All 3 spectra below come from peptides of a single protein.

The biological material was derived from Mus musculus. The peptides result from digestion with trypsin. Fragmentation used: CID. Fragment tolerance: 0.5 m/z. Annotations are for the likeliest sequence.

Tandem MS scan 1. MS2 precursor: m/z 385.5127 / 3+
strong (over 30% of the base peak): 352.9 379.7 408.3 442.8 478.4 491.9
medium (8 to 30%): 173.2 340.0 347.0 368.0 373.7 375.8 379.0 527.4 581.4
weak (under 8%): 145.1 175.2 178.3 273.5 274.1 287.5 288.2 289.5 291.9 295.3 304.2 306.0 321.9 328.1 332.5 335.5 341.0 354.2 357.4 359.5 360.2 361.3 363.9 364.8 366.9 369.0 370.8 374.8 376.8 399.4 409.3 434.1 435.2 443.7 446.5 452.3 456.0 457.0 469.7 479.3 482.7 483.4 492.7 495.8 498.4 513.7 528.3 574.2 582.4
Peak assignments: a2 = 145.1, b2 = 173.2, b3 = 340.0, precursor-H3PO4(3+) = 352.9, precursor-H2O(3+) = 379.7, y7(2+) = 408.3, y4 = 434.1, y4 M+1 = 435.2, y8-H3PO4(2+) = 442.8, b9-H3PO4(2+) = 456.0, y9-H3PO4(2+) = 478.4, y8(2+) = 491.9, y9(2+) = 527.4, b5 = 574.2, y5 = 581.4, y5 M+1 = 582.4
Top hit: TAS[Phospho]PHFTVSK 0.98

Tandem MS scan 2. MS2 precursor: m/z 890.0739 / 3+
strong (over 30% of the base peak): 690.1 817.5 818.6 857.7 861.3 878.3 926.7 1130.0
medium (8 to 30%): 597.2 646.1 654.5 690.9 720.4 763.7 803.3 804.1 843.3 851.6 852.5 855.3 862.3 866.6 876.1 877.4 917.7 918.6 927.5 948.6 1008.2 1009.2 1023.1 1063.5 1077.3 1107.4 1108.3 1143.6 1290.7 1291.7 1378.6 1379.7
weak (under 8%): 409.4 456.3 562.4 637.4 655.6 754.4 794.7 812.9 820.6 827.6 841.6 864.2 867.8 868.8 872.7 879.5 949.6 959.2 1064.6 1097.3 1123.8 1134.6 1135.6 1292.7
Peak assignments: y7(2+) = 409.4, b4 = 456.3, b11-H3PO4(2+) = 597.2, b11(2+) = 646.1, b6 = 654.5, b6 M+1 = 655.6, y12(2+) = 690.1, y6 = 720.4, y13(2+) = 763.7, b14(2+) = 803.3, y7 = 817.5, y7 M+1 = 818.6, b8-H3PO4 = 820.6, y14(2+) = 827.6, precursor-H3PO4(3+) = 857.7, b15(2+) = 861.3, y15(2+) = 876.1, b16-H3PO4(2+) = 877.4, b16(2+) = 926.7, y8 = 948.6, y8 M+1 = 949.6, y17-H3PO4(2+) = 959.2, y17(2+) = 1008.2, b19-H3PO4(2+) = 1023.1, y9 = 1063.5, y9 M+1 = 1064.6, y19(2+) = 1107.4, y10 = 1134.6, b10 = 1143.6, b11 = 1290.7, b11 M+1 = 1291.7, y12 = 1378.6, y12 M+1 = 1379.7
Top hit: VRAEPTPS[Phospho]PQFPFADMPPPDTYK 0.90; VRAEPT[Phospho]PSPQFPFADMPPPDTYK 0.05
Localization is not certain.

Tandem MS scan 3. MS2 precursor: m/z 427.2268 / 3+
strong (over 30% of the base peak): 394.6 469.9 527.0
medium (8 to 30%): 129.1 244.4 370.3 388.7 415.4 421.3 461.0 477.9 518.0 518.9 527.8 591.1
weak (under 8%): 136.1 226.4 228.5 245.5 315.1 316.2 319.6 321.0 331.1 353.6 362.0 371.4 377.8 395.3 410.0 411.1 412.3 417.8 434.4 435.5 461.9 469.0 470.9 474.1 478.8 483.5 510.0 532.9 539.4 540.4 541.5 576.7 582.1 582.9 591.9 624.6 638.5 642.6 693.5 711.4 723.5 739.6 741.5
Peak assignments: b2 = 228.5, y2 = 244.4, y6(2+) = 370.3, b4-NH3 = 395.3, b9-H3PO4(2+) = 469.9, y9-H3PO4(2+) = 477.9, y8(2+) = 483.5, b9-H2O(2+) = 510.0, y9-H2O(2+) = 518.0, y9(2+) = 527.0, y4 = 539.4, y4 M+1 = 540.4, y10-H2O(2+) = 582.1, y10(2+) = 591.1
Top hit: VKSPETVKS[Phospho]PK 0.99

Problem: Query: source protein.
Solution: Titin (Ttn, A2ASS6).